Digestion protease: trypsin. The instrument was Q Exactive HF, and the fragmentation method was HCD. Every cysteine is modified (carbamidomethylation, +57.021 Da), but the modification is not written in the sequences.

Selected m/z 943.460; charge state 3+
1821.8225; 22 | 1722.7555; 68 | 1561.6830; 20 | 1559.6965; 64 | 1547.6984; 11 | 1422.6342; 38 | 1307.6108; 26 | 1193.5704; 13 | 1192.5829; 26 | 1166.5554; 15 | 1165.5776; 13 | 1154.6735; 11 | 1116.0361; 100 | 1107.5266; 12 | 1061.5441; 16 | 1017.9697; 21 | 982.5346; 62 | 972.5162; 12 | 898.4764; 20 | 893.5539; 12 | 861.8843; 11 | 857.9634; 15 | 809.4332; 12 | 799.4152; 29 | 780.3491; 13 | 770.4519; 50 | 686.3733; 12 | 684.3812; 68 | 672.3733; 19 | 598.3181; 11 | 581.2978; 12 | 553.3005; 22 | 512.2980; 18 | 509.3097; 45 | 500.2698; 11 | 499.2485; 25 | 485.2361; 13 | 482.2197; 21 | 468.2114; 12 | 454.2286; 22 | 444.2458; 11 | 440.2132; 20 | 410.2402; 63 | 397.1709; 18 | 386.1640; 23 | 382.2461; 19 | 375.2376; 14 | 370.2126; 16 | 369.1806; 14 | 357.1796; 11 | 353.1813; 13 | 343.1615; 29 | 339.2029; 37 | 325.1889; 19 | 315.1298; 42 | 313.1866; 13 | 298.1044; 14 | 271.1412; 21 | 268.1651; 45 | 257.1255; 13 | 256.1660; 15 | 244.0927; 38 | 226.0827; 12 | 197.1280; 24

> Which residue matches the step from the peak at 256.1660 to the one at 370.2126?
Delta = 114.0466; match: asparagine (N) (residue mass 114.0429).

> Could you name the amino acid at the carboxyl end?
That is arginine (R).

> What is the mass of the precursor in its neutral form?
2827.358 Da = 3 × (m/z − 1.00728).

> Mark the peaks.
* 197.1280 = internal-VP
* 226.0827 = internal-NE-18
* 244.0927 = internal-NE
* 256.1660 = b3
* 257.1255 = internal-AAN
* 268.1651 = internal-PVA
* 313.1866 = internal-VAAA
* 315.1298 = internal-ANE
* 339.2029 = internal-PVAA
* 343.1615 = internal-NEV
* 353.1813 = b4-17
* 370.2126 = b4
* 375.2376 = y3
* 410.2402 = internal-PVAAA
* 440.2132 = internal-NEVP
* 482.2197 = b5-17
* 499.2485 = b5
* 509.3097 = internal-PVAAAV
* 512.2980 = y4
* 581.2978 = b6-17
* 598.3181 = b6
* 684.3812 = y6
* 780.3491 = y13^2
* 799.4152 = y7
* 861.8843 = y14^2
* 898.4764 = y8
* 1017.9697 = y18^2
* 1061.5441 = y9
* 1107.5266 = y20-17^2
* 1116.0361 = y20^2
* 1165.5776 = y21^2
* 1192.5829 = y10
* 1307.6108 = y11
* 1422.6342 = y12
* 1559.6965 = y13
* 1722.7555 = y14
* 1821.8225 = y15

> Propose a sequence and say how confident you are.
  LAANEVPVAAAVYHDDMYVDTAHSLR [firm, 99%]

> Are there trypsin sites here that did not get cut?
None.